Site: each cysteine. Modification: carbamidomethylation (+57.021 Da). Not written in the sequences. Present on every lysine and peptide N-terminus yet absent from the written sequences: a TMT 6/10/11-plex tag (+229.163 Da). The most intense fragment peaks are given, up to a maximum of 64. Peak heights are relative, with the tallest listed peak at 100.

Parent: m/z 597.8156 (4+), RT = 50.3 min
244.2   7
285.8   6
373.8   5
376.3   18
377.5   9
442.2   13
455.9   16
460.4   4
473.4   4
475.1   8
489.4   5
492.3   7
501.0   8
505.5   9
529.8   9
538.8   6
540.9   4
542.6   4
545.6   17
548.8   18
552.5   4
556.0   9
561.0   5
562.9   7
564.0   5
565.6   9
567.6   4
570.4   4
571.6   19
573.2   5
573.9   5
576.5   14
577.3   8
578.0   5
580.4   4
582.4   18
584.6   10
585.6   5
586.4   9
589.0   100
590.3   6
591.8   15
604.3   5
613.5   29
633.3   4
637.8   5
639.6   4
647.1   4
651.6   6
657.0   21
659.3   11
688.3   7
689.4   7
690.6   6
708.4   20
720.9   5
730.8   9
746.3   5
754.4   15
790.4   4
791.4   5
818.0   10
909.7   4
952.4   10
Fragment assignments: y1 at 376.3 | y2 at 473.4 | y3 at 570.4 | y5 at 754.4 | y6^2+ at 455.9 | y7^2+ at 505.5 | y9^2+ at 613.5 | y10^2+ at 657.0 | y11^2+ at 720.9 | b4 at 659.3 | b5 at 746.3 | b9^2+ at 582.4 | b13^2+ at 818.0 | b2-NH3 at 442.2 | b12-H2O^2+ at 730.8
Top candidate: NDSLSSDQSESVRPSPPK (confidence 99%)
Chemical formula: C94[13C]8H168N26[15N]2O37 | Error: -0.1 ppm | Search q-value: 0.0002

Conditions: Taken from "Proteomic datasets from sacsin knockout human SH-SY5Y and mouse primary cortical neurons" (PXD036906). Sample species: Mus musculus. Digestion: trypsin. Acquired with CID fragmentation. Fragments were measured at unit resolution, so match them within 0.5 m/z.